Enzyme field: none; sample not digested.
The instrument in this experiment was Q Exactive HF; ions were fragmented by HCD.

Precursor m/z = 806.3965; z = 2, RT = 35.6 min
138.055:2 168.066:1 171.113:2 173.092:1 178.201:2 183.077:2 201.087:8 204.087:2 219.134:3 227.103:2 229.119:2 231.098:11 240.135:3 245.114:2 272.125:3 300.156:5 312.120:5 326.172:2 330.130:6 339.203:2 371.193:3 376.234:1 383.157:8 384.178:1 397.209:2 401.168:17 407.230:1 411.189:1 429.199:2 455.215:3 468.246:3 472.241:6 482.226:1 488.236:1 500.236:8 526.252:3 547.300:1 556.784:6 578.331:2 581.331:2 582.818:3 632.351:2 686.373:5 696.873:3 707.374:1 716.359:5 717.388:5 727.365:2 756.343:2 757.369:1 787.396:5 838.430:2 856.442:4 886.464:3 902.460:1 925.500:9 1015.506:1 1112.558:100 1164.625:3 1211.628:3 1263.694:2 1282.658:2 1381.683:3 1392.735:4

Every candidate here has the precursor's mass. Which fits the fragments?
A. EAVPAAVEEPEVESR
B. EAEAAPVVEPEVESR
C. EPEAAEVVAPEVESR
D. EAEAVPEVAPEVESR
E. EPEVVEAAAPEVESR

Option D, EAEAVPEVAPEVESR. The counts of b and y ions that match are 5 for A, 6 for B, 4 for C, 12 for D and 4 for E.

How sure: 0.99
What each peak is:
mz,ion
171.113,internal AV
173.092,a(2)
183.077,b(2)-H2O
201.087,b(2)
227.103,internal PE
229.119,internal EV
272.125,internal AEA
300.156,internal EAV
312.120,b(3)-H2O
326.172,internal VPE
330.130,b(3)
371.193,internal AEAV
383.157,b(4)-H2O
397.209,internal EAVP
401.168,b(4)
455.215,internal PEVE
472.241,a(5)
482.226,b(5)-H2O
500.236,b(5)
556.784,y(10)^2+
716.359,y(6)
787.396,y(7)
886.464,y(8)
1015.506,y(9)
1112.558,y(10)
1211.628,y(11)
1282.658,y(12)
Probable co-eluting peptide: VVKTEEPAAPAAVEIS, charge 2, m/z 805.93; its peaks: y(2) 219.134, b(6) 686.373, b(9) 925.500, b(12) 1164.625, b(13) 1263.694, b(14) 1392.735